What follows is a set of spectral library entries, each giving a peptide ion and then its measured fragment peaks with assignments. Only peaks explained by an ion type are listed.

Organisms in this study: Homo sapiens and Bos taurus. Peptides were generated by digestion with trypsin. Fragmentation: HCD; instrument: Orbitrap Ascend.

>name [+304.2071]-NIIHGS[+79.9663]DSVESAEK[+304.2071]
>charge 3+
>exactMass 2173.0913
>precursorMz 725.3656
m/e  norm. int.  label
195.0858  211  internal HG
305.2125  301  cleaved tag
391.7418  210  b4++
419.2537  494  b1
451.3154  652  y1
454.7639  175  b6-H3PO4++
512.2747  407  b7-H3PO4++
532.3352  640  b2
555.7920  322  b8-H3PO4++
561.2643  383  b7++
580.3573  451  y2
595.7762  335  b8-H2O++
645.3098  313  b9-H2O++
645.4199  926  b3
651.3938  335  y3
669.8471  331  b10-H3PO4++
692.7056  917  p-H3PO4+++
718.8336  146  b10++
738.4244  999  y4
782.4786  367  b4
849.4534  220  y5-H2O
867.4671  698  y5
966.5358  200  y6
1053.5623  162  y7
1294.6417  181  y10-H3PO4
P(correct): 99%

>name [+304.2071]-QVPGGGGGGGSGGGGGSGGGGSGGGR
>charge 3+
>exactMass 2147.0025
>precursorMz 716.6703
m/e  norm. int.  label
175.1169  162  y1
305.2126  140  cleaved tag
433.2731  317  b1
532.3393  999  b2
604.2729  170  y8
661.2997  353  y9
710.6633  176  p-H2O+++
748.3320  144  y10
800.4514  128  b6
805.3458  214  y11
808.8390  275  y24++
857.4716  124  b7
862.3649  237  y12
919.3945  192  y13
976.4280  195  y14
1033.4515  335  y15
1120.4858  127  y16
P(correct): 99%

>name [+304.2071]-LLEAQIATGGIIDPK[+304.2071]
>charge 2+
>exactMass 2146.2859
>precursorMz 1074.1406
m/e  norm. int.  label
418.2935  99  b1
548.3667  999  y2
660.4221  100  b3
663.3973  157  y3
859.5053  142  b5
972.5938  168  b6
1043.6521  88  b7
1104.6477  81  y8
1144.6881  108  b8
1371.8123  106  b11
1599.9093  508  b13
P(correct): 99%